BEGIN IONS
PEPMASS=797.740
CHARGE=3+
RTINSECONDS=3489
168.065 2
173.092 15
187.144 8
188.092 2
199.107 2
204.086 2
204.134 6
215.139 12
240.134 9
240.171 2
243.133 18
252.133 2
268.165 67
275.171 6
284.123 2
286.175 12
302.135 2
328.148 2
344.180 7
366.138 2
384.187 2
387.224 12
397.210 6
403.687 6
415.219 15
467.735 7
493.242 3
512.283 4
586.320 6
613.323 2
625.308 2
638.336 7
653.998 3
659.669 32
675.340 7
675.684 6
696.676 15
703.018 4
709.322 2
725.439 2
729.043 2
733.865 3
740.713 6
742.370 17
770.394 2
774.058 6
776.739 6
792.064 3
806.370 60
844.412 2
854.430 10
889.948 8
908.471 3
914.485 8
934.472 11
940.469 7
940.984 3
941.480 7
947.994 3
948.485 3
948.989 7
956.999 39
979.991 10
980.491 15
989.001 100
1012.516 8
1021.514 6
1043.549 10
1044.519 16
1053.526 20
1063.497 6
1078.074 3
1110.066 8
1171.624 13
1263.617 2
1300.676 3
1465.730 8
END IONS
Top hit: ATIEPTANKTTSLEKPSEAM(ox)AGK (confidence 99%)
Modifications: oxidation on M20
Calculated mass: 2390.1999 Da
Matched intensity: 76%
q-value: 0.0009
Fragment matches:
| m/z | ion |
|---|---|
| 173.09 | b2 |
| 187.14 | internal-TI-CO |
| 199.11 | internal-PT |
| 204.13 | y2 |
| 215.14 | internal-TI |
| 243.13 | internal-IE |
| 268.17 | b3-H2O |
| 275.17 | y3 |
| 286.18 | b3 |
| 328.15 | internal-EPT |
| 344.18 | internal-TIE |
| 384.19 | internal-PTAN |
| 387.22 | a4 |
| 397.21 | b4-H2O |
| 403.69 | y8²⁺ |
| 415.22 | b4 |
| 467.74 | y9²⁺ |
| 493.24 | y5 |
| 512.28 | internal-PTANK |
| 613.32 | b6 |
| 709.32 | y7 |
| 742.37 | y8-CH4SO |
| 774.06 | y22³⁺ |
| 792.06 | precursor-NH3³⁺ |
| 806.37 | y8 |
| 854.43 | y16²⁺ |
| 889.95 | y17²⁺ |
| 908.47 | b9-H2O |
| 934.47 | y9 |
| 940.47 | y18²⁺ |
| 940.98 | b18-H2O²⁺ |
| 941.48 | b18-NH3²⁺ |
| 957.00 | y19-CH4SO²⁺ |
| 979.99 | y19-H2O²⁺ |
| 980.49 | y19-NH3²⁺ |
| 989.00 | y19²⁺ |
| 1021.51 | y20-CH4SO²⁺ |
| 1044.52 | y20-H2O²⁺ |
| 1053.53 | y20²⁺ |
| 1063.50 | y10 |
| 1110.07 | y21²⁺ |
| 1263.62 | y12 |
| 1300.68 | y13-CH4SO |
| 1465.73 | y14 |

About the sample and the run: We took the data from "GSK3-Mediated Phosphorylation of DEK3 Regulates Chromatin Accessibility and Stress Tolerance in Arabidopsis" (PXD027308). Sample from Arabidopsis thaliana. The peptides result from digestion with trypsin. Recorded with HCD fragmentation (instrument: Q Exactive).